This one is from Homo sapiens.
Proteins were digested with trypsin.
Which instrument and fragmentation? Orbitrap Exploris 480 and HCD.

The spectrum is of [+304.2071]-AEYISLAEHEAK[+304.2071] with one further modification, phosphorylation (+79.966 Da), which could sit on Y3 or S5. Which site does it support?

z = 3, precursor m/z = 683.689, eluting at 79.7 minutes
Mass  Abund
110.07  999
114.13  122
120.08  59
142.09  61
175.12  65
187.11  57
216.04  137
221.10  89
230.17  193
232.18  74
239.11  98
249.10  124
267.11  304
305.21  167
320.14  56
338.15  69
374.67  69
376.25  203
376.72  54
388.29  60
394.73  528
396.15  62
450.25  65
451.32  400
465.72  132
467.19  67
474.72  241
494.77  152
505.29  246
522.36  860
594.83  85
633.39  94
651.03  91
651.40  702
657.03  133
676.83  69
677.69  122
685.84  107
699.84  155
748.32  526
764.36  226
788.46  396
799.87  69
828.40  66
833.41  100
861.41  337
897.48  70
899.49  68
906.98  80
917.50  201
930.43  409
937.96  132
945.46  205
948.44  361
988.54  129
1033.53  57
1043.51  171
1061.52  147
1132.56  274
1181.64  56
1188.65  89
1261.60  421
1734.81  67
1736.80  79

With the modification at Y3, the peptide reads [+304.2071]-AEY[+79.9663]ISLAEHEAK[+304.2071]. The assignment to Y3 agrees with b3 at 748.32, b4 at 861.41 and y8 at 1188.65, while the assignment to S5 does not.

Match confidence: confident
Matched peaks: 110.07 imm H, 216.04 imm Y(ph), 239.11 int. EH-CO, 249.10 int. EH-H2O, 267.11 int. EH, 305.21 whole tag, 320.14 int. AEH-H2O, 338.15 int. AEH, 376.25 b1, 394.73 y4 2+, 396.15 int. EHE, 450.25 y5-H2O 2+, 451.32 y1, 467.19 int. AEHE, 494.77 y6 2+, 505.29 b2, 522.36 y2, 594.83 y8 2+, 633.39 y3-H2O, 651.03 prec-H3PO4 3+, 651.40 y3, 677.69 prec-H2O 3+, 699.84 b9 2+, 748.32 b3, 764.36 b10 2+, 788.46 y4, 799.87 b11 2+, 828.40 y11-H2O 2+, 833.41 a4, 861.41 b4, 899.49 y5-H2O, 917.50 y5, 930.43 b5-H2O, 948.44 b5, 988.54 y6, 1033.53 a6, 1043.51 b6-H2O, 1061.52 b6, 1132.56 b7, 1188.65 y8, 1261.60 b8